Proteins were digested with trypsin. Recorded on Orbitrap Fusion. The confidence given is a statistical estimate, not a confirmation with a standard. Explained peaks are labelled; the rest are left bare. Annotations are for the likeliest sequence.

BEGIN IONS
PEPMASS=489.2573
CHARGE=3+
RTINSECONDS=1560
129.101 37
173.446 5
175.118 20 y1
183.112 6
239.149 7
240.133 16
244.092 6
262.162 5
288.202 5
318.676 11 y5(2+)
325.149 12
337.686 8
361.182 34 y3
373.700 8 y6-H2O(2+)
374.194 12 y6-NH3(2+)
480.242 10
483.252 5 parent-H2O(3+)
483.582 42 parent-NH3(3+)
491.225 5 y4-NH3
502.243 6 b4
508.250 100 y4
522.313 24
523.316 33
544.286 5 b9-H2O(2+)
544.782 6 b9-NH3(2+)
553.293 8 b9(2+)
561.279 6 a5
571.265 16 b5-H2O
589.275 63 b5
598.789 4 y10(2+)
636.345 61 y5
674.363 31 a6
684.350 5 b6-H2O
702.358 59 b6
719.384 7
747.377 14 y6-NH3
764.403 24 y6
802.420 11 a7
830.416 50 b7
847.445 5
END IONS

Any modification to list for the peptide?
Yes, the following: carboxymethylation on C3.

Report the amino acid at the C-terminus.
Arginine [R].

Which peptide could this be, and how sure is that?
#1 LRC(cm)ASIQKFGER | firm

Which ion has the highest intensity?
m/z 508.250 corresponds to y4, i.e. the last 4 residues (FGER), charge 1+.